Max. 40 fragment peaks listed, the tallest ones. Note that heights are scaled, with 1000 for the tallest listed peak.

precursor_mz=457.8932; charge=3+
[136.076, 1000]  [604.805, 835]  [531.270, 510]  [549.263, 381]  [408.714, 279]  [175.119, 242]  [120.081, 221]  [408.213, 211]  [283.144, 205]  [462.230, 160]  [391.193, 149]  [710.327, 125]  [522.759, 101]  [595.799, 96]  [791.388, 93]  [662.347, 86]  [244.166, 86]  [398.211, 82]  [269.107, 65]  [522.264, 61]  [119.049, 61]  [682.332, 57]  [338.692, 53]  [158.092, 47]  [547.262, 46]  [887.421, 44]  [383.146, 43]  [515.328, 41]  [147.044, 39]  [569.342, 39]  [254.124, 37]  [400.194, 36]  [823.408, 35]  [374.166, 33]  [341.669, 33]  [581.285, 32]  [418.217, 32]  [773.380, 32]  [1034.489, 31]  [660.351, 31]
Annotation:
ion	m/z
y1+ +R	175.119
y3+ +SE	391.193
y4+ +A	462.230
y5+ +S	549.263
y6+ +L	662.347
y7+ +E	791.388
y9++ +NR	531.270
y10++ +F	604.805
b4+	581.285
b5+ +E	710.327
b6+ +L	823.408
y1-NH3+	158.092
y3-NH3+	374.166
y7-H2O+	773.380
y9-H2O++	522.264
y9-NH3++	522.759
y10-H2O++	595.799
a2+	283.144
a5+	682.332
internal NRE	400.194
internal FNR	418.217
internal FNRE	547.262
immonium F	120.081
immonium Y	136.076
Candidate: YFNRELSASER
Confidence: 99%
Other contenders: none in contention
Modifications: none | Molecular formula: C59H90N18O20 | Calculated mass: 1370.6579 Da | Precursor mass error: -0.1 ppm | Share of listed intensity explained: 80% | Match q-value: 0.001 | Neutral mass: 1370.658 Da

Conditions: The biological material was derived from Alicyclobacillus acidoterrestris. Recorded for this sample: material: cells; medium: AAM medium. Digestion: trypsin. How were the spectra acquired? On Q Exactive HF, using HCD.